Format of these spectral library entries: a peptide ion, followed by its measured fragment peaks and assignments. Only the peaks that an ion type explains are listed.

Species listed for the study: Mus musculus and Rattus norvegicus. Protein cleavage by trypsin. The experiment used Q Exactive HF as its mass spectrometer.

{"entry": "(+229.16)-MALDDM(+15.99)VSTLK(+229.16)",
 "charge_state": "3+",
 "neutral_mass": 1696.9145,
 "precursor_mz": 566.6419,
 "peak_mz": [187.143, 215.138, 230.169, 231.060, 333.214, 361.208, 376.273, 378.093, 404.251, 432.245, 489.357, 517.335, 545.329, 590.404, 660.355, 677.435, 757.373, 775.381, 776.502, 858.417, 922.417, 1021.484],
 "intensity": [4, 4, 83, 5, 13, 35, 100, 7, 7, 48, 44, 4, 31, 39, 36, 58, 4, 91, 7, 11, 43, 4],
 "label": ["TL-CO internal", "TL internal", "cleaved tag", "DD internal", "a1", "b1", "y1", "DDM(+15.99) internal", "a2", "b2", "y2", "a3", "b3", "y3", "b4", "y4", "b5-H2O", "b5", "y5", "b6-CH4SO", "b6", "b7"]}
Estimated confidence: secure

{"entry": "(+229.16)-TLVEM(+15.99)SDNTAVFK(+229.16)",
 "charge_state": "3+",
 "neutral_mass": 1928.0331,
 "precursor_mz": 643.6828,
 "peak_mz": [120.080, 155.081, 173.091, 185.055, 198.086, 203.065, 216.096, 230.076, 230.169, 235.073, 259.073, 277.084, 303.220, 331.215, 376.273, 416.304, 426.288, 444.299, 515.371, 523.341, 543.367, 622.408, 672.409, 693.446, 755.449, 794.491, 819.442, 891.510, 906.474, 908.541, 957.504, 1021.499, 1135.544],
 "intensity": [11, 2, 4, 2, 5, 3, 8, 2, 45, 2, 6, 6, 10, 44, 47, 14, 8, 61, 12, 100, 66, 58, 55, 28, 8, 6, 13, 2, 2, 2, 9, 13, 2],
 "label": ["imm(F)", "TA-H2O internal", "TA internal", "SD-H2O internal", "NT-H2O internal", "SD internal", "NT internal", "DN internal", "cleaved tag", "M(+15.99)S internal", "EM(+15.99)-H2O internal", "EM(+15.99) internal", "a1", "b1", "y1", "a2", "b2-H2O", "b2", "a3", "y2", "b3", "y3", "b4", "y4", "b5-CH4SO", "y5", "b5", "y6-NH3", "b6", "y6", "b7-CH4SO", "b7", "b8"]}
Estimated confidence: secure

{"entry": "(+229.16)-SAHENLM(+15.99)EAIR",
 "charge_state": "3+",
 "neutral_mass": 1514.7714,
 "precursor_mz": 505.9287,
 "peak_mz": [110.071, 158.091, 175.118, 201.086, 226.081, 230.169, 244.091, 263.151, 271.175, 288.201, 289.205, 317.200, 327.672, 342.211, 359.238, 360.242, 370.226, 375.688, 384.693, 388.237, 441.235, 470.270, 484.595, 488.280, 497.299, 500.254, 525.296, 571.317, 635.315, 654.337, 684.401, 768.381, 798.442, 862.445, 927.489, 991.483],
 "intensity": [100, 8, 30, 3, 2, 27, 3, 36, 9, 7, 18, 57, 33, 2, 19, 41, 6, 3, 52, 97, 11, 5, 21, 24, 18, 7, 39, 36, 12, 5, 14, 3, 16, 8, 8, 3],
 "label": ["imm(H)", "y1-NH3", "y1", "EA internal", "EN-H2O internal", "cleaved tag", "EN internal", "b3 2+", "y2-NH3", "y2", "a1", "b1", "b4 2+", "y3-NH3", "y3", "a2", "b2-H2O", "b5-H2O 2+", "b5 2+", "b2", "b6 2+", "y4-H2O", "parent-CH4SO 3+", "y4", "a3", "parent-NH3 3+", "b3", "y5-CH4SO", "y5", "b4", "y6-CH4SO", "b5", "y7-CH4SO", "y7", "y8-CH4SO", "y8"]}
Estimated confidence: secure